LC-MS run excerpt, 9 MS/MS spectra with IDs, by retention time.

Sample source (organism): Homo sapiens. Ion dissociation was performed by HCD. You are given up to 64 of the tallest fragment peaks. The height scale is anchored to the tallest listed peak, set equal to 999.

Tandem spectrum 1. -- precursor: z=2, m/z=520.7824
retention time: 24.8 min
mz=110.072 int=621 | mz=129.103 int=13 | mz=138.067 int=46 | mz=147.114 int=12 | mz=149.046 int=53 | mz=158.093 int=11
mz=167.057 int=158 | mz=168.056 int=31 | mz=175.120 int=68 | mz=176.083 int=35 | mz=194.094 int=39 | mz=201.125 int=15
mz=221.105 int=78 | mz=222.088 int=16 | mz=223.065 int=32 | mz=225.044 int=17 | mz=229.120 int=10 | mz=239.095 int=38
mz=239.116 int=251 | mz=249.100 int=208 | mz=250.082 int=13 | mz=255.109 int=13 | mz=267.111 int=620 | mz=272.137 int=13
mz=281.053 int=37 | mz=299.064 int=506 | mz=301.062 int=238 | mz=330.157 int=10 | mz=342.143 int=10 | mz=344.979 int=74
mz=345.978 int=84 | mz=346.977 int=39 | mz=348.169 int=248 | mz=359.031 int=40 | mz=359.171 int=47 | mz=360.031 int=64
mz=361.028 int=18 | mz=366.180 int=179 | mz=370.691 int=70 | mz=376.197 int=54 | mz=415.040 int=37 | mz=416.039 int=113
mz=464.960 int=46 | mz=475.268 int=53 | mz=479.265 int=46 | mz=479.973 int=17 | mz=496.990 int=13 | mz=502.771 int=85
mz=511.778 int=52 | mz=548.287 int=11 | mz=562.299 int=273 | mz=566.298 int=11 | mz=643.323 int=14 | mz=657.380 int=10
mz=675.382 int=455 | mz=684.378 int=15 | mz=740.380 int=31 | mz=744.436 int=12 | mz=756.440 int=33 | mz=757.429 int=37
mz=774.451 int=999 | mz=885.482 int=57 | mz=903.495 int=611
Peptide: HEVLSVSNR [near certain]
Mods: none; Calculated monoisotopic mass: 1039.5411 Da
Identified fragments: 110.072 is Imm-H, 158.093 is y1-NH3, 175.120 is y1, 201.125 is int LS, 229.120 is int EV, 239.116 is a2, 249.100 is b2-H2O, 267.111 is b2, 272.137 is y2-NH3, 348.169 is b3-H2O, 359.171 is y3-NH3, 366.180 is b3, 376.197 is y3, 475.268 is y4, 479.265 is b4, 511.778 is parent-H2O(2+), 548.287 is b5-H2O, 562.299 is y5, 566.298 is b5, 675.382 is y6, 756.440 is y7-H2O, 757.429 is y7-NH3, 774.451 is y7, 885.482 is y8-H2O, 903.495 is y8

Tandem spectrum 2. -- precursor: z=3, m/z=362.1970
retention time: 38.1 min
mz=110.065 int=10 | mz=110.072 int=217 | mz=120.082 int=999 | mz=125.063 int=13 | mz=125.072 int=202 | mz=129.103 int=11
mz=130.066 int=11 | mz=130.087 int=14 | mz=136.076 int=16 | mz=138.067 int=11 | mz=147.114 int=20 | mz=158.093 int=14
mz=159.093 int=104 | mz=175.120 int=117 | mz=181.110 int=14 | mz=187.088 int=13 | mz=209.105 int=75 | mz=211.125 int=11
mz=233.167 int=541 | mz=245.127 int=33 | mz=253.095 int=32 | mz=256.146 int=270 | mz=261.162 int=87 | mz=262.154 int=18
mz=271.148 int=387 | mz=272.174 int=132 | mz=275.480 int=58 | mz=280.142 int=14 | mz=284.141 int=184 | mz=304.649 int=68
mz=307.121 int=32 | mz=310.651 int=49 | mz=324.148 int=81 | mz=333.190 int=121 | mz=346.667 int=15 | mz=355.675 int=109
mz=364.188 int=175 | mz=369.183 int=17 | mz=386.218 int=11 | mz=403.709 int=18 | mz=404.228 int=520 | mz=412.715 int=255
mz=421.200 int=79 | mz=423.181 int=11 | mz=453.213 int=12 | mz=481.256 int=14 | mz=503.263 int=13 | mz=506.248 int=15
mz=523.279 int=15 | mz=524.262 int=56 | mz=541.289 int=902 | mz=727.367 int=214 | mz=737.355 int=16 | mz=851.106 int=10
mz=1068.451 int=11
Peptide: FLPWHAASR [near certain]
Mods: none; Calculated monoisotopic mass: 1083.5614 Da
Identified fragments: 110.072 is Imm-H, 120.082 is Imm-F, 158.093 is y1-NH3, 159.093 is Imm-W, 175.120 is y1, 181.110 is int HA-CO, 209.105 is int HA, 233.167 is a2, 245.127 is y2-NH3, 256.146 is int PW-CO, 261.162 is b2, 262.154 is y2, 271.148 is y5(2+), 275.480 is y7(3+), 280.142 is int HAA, 284.141 is int PW, 324.148 is int WH, 333.190 is y3, 355.675 is y6-NH3(2+), 364.188 is y6(2+), 386.218 is y4-H2O, 403.709 is y7-H2O(2+), 404.228 is y4, 412.715 is y7(2+), 421.200 is int PWH, 523.279 is y5-H2O, 524.262 is y5-NH3, 541.289 is y5, 727.367 is y6

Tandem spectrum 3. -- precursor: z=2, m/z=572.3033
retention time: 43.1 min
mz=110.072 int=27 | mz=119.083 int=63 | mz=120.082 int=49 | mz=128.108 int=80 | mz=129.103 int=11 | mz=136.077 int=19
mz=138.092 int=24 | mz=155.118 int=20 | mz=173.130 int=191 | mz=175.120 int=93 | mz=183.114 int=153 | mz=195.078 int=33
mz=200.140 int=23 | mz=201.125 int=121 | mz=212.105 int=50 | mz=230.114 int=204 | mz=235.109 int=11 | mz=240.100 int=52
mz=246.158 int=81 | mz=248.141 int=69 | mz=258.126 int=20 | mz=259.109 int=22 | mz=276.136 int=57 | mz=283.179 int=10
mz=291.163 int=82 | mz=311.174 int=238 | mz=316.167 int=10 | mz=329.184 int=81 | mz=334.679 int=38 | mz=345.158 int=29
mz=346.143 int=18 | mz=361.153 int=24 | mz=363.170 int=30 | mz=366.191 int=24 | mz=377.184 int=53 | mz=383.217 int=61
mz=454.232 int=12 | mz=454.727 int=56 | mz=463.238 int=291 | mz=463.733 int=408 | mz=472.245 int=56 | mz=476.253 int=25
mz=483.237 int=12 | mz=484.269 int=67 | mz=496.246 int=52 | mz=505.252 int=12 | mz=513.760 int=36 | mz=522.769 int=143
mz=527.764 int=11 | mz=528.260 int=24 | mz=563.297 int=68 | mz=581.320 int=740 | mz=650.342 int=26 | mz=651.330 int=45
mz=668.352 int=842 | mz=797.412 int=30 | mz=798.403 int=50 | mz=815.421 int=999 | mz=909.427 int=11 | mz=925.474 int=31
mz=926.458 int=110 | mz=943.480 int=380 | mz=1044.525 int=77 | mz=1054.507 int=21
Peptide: VTQFSPTHAR [near certain]
Mods: none; Calculated monoisotopic mass: 1142.5833 Da
Identified fragments: 110.072 is Imm-H, 120.082 is Imm-F, 173.130 is a2, 175.120 is y1, 183.114 is b2-H2O, 201.125 is b2, 212.105 is int TQ-H2O, 230.114 is int TQ, 235.109 is int FS, 246.158 is y2, 248.141 is int QF-CO, 276.136 is int QF, 291.163 is y5(2+), 311.174 is b3-H2O, 329.184 is b3, 334.679 is y6(2+), 345.158 is int QFS-H2O, 363.170 is int QFS, 366.191 is y3-NH3, 377.184 is int TQF, 383.217 is y3, 463.238 is y8-H2O(2+), 463.733 is y8-NH3(2+), 472.245 is y8(2+), 476.253 is b4, 484.269 is y4, 513.760 is y9-H2O(2+), 522.769 is y9(2+), 563.297 is parent-H2O(2+), 581.320 is y5, 650.342 is y6-H2O, 651.330 is y6-NH3, 668.352 is y6, 797.412 is y7-H2O, 815.421 is y7, 925.474 is y8-H2O, 926.458 is y8-NH3, 943.480 is y8, 1044.525 is y9

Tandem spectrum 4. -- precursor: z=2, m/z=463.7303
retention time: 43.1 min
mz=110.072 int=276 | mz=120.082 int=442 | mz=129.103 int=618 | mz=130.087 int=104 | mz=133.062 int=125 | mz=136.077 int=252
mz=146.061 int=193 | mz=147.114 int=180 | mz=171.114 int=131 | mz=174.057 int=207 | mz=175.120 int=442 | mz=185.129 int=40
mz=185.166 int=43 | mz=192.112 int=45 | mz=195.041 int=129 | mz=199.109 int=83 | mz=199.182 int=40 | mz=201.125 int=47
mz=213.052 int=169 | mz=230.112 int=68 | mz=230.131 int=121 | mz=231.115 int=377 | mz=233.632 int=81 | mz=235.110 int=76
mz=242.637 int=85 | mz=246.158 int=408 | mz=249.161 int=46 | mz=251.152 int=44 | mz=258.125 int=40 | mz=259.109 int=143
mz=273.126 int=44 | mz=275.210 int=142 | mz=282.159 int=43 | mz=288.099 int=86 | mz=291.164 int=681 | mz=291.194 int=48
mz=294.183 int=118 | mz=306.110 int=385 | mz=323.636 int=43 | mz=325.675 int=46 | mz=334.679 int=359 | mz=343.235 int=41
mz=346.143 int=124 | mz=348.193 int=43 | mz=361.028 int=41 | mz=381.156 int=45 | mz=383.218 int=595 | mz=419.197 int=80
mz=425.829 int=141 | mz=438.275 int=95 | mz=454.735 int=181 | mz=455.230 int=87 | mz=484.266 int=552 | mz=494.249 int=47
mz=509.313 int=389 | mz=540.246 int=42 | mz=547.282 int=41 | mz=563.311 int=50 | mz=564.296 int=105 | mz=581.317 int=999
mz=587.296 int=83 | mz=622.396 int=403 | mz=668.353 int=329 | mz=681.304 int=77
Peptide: [-17.0265]-QFSPTHAR [near certain]
Mods: cyclisation to pyroglutamate on the N-terminus; Calculated monoisotopic mass: 925.4406 Da
Identified fragments: 110.072 is Imm-H, 120.082 is Imm-F, 171.114 is int PT-CO, 175.120 is y1, 199.109 is int PT, 231.115 is a2, 233.632 is y4-H2O(2+), 235.110 is int FS, 242.637 is y4(2+), 246.158 is y2, 259.109 is b2, 282.159 is y5-H2O(2+), 291.164 is y5(2+), 325.675 is y6-H2O(2+), 334.679 is y6(2+), 346.143 is b3, 383.218 is y3, 484.266 is y4, 563.311 is y5-H2O, 564.296 is y5-NH3, 581.317 is y5, 668.353 is y6, 681.304 is b6

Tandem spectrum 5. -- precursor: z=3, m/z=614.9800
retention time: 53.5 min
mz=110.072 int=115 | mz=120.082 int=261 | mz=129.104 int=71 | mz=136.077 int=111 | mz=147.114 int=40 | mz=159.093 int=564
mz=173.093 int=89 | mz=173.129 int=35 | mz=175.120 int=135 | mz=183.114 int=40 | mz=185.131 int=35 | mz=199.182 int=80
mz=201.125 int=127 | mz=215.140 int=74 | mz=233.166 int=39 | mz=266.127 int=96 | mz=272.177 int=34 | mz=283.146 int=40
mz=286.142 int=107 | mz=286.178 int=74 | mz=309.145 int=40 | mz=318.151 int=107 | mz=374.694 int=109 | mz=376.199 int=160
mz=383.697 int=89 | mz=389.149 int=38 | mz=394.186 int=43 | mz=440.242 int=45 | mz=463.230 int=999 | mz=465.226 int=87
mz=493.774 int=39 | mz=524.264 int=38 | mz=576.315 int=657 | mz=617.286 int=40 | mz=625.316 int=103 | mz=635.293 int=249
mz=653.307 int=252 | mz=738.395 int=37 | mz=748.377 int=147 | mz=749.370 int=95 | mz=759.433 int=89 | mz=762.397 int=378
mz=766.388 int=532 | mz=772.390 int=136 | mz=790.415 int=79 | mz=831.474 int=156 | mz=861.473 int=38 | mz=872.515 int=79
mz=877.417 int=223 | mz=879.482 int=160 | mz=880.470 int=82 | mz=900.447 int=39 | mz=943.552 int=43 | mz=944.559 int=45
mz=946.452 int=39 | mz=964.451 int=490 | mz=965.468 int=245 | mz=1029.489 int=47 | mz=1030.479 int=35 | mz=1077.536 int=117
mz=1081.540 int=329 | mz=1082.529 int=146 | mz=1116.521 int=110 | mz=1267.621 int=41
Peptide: HQQASTLISDWISSNR [near certain]
Mods: none; Calculated monoisotopic mass: 1841.9020 Da
Identified fragments: 110.072 is Imm-H, 159.093 is Imm-W, 173.129 is int IS-CO, 175.120 is y1, 183.114 is int IS-H2O, 201.125 is int IS, 215.140 is int TL, 266.127 is b2, 318.151 is b6-H2O(2+), 374.694 is b7-H2O(2+), 376.199 is y3, 383.697 is b7(2+), 389.149 is int SDW, 394.186 is b3, 440.242 is b8(2+), 463.230 is y4, 465.226 is b4, 576.315 is y5, 625.316 is b11-H2O(2+), 635.293 is b6-H2O, 653.307 is b6, 738.395 is a7, 748.377 is b7-H2O, 749.370 is b7-NH3, 762.397 is y6, 766.388 is b7, 861.473 is b8-H2O, 877.417 is y7, 879.482 is b8, 946.452 is y8-H2O, 964.451 is y8, 1077.536 is y9, 1081.540 is b10, 1267.621 is b11

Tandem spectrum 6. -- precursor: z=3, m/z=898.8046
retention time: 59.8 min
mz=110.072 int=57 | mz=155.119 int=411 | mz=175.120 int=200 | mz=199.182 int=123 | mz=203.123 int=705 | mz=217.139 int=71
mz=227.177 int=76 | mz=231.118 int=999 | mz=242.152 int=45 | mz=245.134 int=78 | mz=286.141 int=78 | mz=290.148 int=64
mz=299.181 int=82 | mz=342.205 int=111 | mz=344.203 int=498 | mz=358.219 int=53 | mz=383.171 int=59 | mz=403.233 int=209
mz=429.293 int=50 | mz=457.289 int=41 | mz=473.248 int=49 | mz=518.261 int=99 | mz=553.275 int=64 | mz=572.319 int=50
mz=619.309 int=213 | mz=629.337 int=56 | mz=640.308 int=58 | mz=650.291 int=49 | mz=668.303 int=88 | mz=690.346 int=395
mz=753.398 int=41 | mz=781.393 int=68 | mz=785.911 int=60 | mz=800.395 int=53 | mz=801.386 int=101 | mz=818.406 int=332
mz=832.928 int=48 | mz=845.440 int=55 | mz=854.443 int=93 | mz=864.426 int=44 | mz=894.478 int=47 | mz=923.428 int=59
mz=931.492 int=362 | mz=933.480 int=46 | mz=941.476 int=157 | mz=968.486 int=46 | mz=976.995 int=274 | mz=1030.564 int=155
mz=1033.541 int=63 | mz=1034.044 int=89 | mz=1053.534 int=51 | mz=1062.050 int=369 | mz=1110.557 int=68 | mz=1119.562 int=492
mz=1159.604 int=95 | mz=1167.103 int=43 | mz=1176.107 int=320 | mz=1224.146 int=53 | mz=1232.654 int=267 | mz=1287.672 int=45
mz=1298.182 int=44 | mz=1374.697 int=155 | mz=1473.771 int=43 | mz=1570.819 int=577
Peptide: VMLLDGLASSHPVSQEVLQATDIDR [near certain]
Mods: none; Calculated monoisotopic mass: 2693.3694 Da
Identified fragments: 110.072 is Imm-H, 175.120 is y1, 199.182 is int LL-CO, 203.123 is a2, 217.139 is int ML-CO, 227.177 is int LL, 231.118 is b2, 242.152 is int LQ, 245.134 is int ML, 286.141 is int LDG, 290.148 is y2, 342.205 is int LLD, 344.203 is b3, 358.219 is int MLL, 383.171 is int ASSH, 403.233 is y3, 429.293 is a4, 457.289 is b4, 473.248 is int MLLD, 518.261 is y4, 572.319 is b5, 619.309 is y5, 629.337 is b6, 690.346 is y6, 785.911 is y14(2+), 800.395 is y7-H2O, 801.386 is y7-NH3, 818.406 is y7, 832.928 is b16(2+), 845.440 is y15-H2O(2+), 854.443 is y15(2+), 931.492 is y8, 941.476 is y17(2+), 968.486 is y18-NH3(2+), 976.995 is y18(2+), 1030.564 is y9, 1033.541 is y19(2+), 1034.044 is y19(2+) 13C, 1053.534 is y20-NH3(2+), 1062.050 is y20(2+), 1110.557 is y21-H2O(2+), 1119.562 is y21(2+), 1159.604 is y10, 1167.103 is y22-H2O(2+), 1176.107 is y22(2+), 1232.654 is y23(2+), 1287.672 is y11, 1374.697 is y12, 1473.771 is y13, 1570.819 is y14

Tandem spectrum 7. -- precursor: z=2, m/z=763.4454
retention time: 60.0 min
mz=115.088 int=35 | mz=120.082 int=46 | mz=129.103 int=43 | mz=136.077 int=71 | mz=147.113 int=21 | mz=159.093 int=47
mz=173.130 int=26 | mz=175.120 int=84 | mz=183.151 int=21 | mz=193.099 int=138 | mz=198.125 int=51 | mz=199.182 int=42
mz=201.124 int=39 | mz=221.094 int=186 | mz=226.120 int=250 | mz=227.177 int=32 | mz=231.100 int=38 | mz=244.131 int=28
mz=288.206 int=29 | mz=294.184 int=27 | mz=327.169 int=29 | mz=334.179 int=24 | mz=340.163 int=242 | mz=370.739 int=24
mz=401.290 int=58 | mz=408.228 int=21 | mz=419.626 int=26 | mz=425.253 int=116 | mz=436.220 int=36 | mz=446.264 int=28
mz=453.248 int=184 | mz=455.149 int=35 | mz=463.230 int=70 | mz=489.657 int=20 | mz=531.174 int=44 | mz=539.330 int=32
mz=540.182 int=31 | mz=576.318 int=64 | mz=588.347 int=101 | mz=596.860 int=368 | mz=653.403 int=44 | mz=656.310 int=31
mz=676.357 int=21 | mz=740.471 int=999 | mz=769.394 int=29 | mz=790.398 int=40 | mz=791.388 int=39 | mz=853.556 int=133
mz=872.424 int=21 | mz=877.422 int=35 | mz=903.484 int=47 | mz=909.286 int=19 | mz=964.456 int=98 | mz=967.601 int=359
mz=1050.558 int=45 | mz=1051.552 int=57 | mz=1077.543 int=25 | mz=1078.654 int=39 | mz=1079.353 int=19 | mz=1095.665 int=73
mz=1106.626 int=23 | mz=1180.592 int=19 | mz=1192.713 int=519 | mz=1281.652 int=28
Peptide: GYLPQNIPLEIIR [near certain]
Mods: none; Calculated monoisotopic mass: 1524.8664 Da
Identified fragments: 136.077 is Imm-Y, 175.120 is y1, 193.099 is a2, 198.125 is int PQ-CO, 199.182 is int II-CO, 221.094 is b2, 226.120 is int PQ, 227.177 is int II, 288.206 is y2, 334.179 is b3, 340.163 is int PQN, 370.739 is y6(2+), 401.290 is y3, 453.248 is int LPQN, 539.330 is y9-H2O(2+), 588.347 is y10-NH3(2+), 596.860 is y10(2+), 653.403 is y11(2+), 656.310 is b6-NH3, 740.471 is y6, 769.394 is b7-NH3, 853.556 is y7, 967.601 is y8, 1095.665 is y9, 1192.713 is y10

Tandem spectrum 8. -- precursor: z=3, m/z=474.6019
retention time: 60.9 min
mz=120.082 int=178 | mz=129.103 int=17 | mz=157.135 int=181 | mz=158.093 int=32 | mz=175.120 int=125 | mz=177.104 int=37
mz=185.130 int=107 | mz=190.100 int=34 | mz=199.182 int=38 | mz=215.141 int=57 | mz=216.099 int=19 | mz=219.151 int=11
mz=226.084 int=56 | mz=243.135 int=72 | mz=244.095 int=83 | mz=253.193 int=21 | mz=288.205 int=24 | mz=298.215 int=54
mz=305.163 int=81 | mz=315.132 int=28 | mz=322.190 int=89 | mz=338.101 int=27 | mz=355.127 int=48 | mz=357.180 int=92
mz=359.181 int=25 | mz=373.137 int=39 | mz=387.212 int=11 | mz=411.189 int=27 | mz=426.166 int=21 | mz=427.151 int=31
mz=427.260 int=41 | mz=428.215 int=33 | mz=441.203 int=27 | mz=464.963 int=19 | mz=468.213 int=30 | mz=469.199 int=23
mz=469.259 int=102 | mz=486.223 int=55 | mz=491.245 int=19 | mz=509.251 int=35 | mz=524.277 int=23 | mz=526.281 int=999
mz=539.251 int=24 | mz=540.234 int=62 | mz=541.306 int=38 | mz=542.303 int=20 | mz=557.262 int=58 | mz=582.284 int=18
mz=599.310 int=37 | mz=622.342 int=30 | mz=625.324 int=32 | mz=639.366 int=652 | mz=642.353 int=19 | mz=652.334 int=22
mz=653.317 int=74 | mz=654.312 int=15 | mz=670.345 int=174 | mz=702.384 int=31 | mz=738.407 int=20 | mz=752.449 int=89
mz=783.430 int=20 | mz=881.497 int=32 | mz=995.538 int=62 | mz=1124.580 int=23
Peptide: ALIENELLGFFR [near certain]
Mods: none; Calculated monoisotopic mass: 1420.7715 Da
Identified fragments: 120.082 is Imm-F, 157.135 is a2, 158.093 is y1-NH3, 175.120 is y1, 185.130 is b2, 215.141 is int IE-CO, 216.099 is int EN-CO, 226.084 is int EN-H2O, 243.135 is int IE, 244.095 is int EN, 298.215 is b3, 305.163 is y2-NH3, 322.190 is y2, 355.127 is int ENE-H2O, 357.180 is int IEN, 373.137 is int ENE, 427.260 is b4, 469.259 is y3, 486.223 is int IENE, 509.251 is y4-NH3, 524.277 is b5-NH3, 526.281 is y4, 541.306 is b5, 622.342 is y5-NH3, 639.366 is y5, 642.353 is a6, 652.334 is b6-H2O, 653.317 is b6-NH3, 670.345 is b6, 752.449 is y6, 783.430 is b7, 881.497 is y7, 995.538 is y8, 1124.580 is y9

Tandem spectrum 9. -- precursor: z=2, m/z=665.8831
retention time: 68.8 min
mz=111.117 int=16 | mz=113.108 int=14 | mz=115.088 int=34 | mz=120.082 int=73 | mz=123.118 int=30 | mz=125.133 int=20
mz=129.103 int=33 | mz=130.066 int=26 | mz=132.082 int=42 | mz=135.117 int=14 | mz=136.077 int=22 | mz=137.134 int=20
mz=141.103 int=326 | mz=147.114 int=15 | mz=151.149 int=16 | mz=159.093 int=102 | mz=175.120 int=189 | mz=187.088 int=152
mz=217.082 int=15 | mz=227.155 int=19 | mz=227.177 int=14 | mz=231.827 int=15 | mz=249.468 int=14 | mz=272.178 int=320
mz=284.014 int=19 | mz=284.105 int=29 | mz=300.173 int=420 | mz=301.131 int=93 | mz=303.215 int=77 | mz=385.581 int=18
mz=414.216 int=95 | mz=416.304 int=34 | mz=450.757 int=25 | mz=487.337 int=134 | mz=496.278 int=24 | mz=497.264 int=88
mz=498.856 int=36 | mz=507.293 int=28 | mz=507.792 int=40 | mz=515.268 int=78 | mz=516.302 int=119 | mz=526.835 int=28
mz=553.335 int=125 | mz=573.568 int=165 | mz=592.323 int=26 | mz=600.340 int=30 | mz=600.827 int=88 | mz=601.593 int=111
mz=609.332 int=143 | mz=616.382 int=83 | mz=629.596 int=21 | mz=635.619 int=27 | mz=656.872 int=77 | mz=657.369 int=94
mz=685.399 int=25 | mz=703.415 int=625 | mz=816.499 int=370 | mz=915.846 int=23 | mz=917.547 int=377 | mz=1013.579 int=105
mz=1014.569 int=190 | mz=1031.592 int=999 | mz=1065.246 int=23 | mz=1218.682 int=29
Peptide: LWNTLSEALKR [near certain]
Mods: none; Calculated monoisotopic mass: 1329.7405 Da
Identified fragments: 159.093 is Imm-W, 175.120 is y1, 217.082 is int SE, 272.178 is a2, 300.173 is b2, 301.131 is int WN, 303.215 is y2, 414.216 is b3, 416.304 is y3, 487.337 is y4, 507.293 is y9-H2O(2+), 515.268 is b4, 516.302 is y9(2+), 600.340 is y10-H2O(2+), 600.827 is y10-NH3(2+), 616.382 is y5, 656.872 is parent-H2O(2+), 657.369 is parent-NH3(2+), 685.399 is y6-H2O, 703.415 is y6, 816.499 is y7, 917.547 is y8, 1013.579 is y9-H2O, 1014.569 is y9-NH3, 1031.592 is y9